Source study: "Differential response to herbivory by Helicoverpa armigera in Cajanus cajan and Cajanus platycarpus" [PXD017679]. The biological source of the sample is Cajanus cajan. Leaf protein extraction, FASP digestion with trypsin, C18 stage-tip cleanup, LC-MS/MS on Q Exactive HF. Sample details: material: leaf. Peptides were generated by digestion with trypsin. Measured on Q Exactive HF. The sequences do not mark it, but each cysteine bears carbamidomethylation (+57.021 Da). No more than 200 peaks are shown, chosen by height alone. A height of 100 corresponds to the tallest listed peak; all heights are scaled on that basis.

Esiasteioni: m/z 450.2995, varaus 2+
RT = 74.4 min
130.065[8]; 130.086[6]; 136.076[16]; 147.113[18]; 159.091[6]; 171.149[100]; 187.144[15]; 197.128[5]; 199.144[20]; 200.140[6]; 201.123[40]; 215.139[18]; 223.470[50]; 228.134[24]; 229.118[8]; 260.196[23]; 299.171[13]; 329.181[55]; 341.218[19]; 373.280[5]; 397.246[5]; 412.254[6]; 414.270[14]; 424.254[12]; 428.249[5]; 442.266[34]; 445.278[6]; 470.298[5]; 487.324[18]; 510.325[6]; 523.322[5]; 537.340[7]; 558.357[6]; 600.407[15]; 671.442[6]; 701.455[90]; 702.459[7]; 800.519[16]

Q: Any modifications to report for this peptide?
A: No, none.

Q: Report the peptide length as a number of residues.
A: 8 residues long.

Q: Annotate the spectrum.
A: 147.113 -> y1 +K, 260.196 -> y2 +L, 373.280 -> y3 +L, 487.324 -> y4 +N, 600.407 -> y5 +L, 701.455 -> y6 +T, 800.519 -> y7 +V, 199.144 -> b2 +VV, 130.086 -> y1-NH3, 470.298 -> y4-NH3, 171.149 -> a2, 187.144 -> int. TL-CO, 197.128 -> int. TL-H2O, 200.140 -> int. LN-CO, 201.123 -> int. VT, 215.139 -> int. TL, 228.134 -> int. LN, 329.181 -> int. TLN, 341.218 -> int. LNL, 428.249 -> int. VTLN, 442.266 -> int. TLNL, 702.459 -> y6 13C

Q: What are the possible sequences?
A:
1) VVTLNLLK (confidence 0.99)

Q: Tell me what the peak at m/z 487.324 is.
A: The peak at m/z 487.324 is y4: the last 4 residues (NLLK), charge 1+.

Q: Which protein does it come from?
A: Extended synaptotagmin-2 (KK1_047622, A0A151UDU8), residues 359 to 366.

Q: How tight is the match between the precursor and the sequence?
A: Theoretical m/z = 450.2999, thus error = -0.8 ppm.

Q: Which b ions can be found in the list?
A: b2.